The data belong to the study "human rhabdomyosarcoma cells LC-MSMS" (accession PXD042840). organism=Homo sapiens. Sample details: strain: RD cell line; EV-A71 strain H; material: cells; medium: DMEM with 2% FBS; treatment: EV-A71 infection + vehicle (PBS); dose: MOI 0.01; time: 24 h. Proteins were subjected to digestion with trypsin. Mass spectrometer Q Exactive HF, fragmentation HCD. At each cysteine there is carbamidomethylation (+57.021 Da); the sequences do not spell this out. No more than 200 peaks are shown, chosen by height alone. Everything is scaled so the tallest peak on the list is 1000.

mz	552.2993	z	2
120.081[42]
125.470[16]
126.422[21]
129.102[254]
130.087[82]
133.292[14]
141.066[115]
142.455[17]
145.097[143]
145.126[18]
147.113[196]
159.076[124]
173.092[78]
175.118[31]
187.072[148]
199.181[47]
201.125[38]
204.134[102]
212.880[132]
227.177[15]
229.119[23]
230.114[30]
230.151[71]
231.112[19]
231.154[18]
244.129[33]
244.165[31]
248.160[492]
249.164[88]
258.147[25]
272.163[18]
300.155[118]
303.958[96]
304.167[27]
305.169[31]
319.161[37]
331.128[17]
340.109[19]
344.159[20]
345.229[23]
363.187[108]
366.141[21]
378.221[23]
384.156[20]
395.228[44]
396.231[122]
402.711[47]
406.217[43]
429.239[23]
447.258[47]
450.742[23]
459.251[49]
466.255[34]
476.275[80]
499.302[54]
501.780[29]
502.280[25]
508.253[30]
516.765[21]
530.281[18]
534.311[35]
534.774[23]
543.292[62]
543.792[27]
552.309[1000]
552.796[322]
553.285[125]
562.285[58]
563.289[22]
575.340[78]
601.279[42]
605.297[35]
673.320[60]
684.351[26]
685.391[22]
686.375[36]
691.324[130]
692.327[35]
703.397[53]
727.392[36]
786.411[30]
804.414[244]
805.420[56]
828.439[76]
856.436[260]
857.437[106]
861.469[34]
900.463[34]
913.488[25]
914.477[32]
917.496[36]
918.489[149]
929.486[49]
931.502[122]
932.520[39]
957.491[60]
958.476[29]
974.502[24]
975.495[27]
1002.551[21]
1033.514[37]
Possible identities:
* TAGLRPMETK [99%]
Modifications: none
Elemental formula: C46H82N14O15S
Monoisotopic mass: 1102.5805 Da
Explained intensity: 34%
Bond coverage: 7 of 9
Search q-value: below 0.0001
Protein match: Glycylpeptide N-tetradecanoyltransferase 1 (NMT1, P30419)
Species: Homo sapiens
Identified fragments:
248.16  y2
856.44  b8
129.10  y1-H2O
147.11  y1
145.10  a2
931.50  y8
857.44  b8 M+1
249.16  y2 M+1
130.09  y1-NH3
173.09  b2
828.44  a8
230.15  y2-H2O
543.29  p-H2O^2
957.49  b9
499.30  b5
929.49  a9
727.39  b7
605.30  y5
466.26  y8^2
914.48  y8-NH3
230.11  b3
501.78  y9^2
543.79  p-H2O^2 M+1
502.28  y9^2 M+1
913.49  y8-H2O
1002.55  y9
231.15  y2-H2O M+1
Probable second peptide in the scan: ADGGTQVIDTK, charge 2, m/z 552.78; its peaks: b2 187.07, y3 363.19, y4 476.28, y5 575.34, y6 703.40, y8 861.47, y9 918.49, y10 1033.51